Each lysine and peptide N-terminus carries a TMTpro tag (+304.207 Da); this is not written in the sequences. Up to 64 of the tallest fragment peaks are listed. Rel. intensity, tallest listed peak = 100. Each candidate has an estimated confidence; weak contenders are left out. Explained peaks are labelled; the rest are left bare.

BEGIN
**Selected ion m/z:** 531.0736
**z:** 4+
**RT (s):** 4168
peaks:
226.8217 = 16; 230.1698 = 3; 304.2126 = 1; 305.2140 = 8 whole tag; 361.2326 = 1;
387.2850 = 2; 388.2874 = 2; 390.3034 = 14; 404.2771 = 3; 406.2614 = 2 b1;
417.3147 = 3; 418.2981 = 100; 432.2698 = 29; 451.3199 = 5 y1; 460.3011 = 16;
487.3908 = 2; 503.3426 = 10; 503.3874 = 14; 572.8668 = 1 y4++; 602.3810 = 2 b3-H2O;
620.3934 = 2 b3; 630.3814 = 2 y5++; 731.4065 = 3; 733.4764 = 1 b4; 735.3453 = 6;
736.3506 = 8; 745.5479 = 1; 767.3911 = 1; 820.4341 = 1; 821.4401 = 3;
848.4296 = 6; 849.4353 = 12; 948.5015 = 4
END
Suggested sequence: TITLEDFNKK [90%]
Chemical formula: C78[13C]21H164N16[15N]6O27; Theoretical neutral mass: 2120.2663 Da; Precursor error: -0.5 ppm; Explained intensity: 8%; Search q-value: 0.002; Order taken from the database: I2-T3, F7-K9

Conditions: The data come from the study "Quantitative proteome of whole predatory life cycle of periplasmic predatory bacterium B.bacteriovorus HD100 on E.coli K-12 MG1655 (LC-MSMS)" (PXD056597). The sample was taken from Bdellovibrio bacteriovorus HD100. The sample: strain: HD100 and K-12 MG1655; material: cell pellet; genotype: wild type; medium: Ca/HEPES buffer. The proteins underwent trypsin digestion. The measurements were made on Orbitrap Fusion Lumos.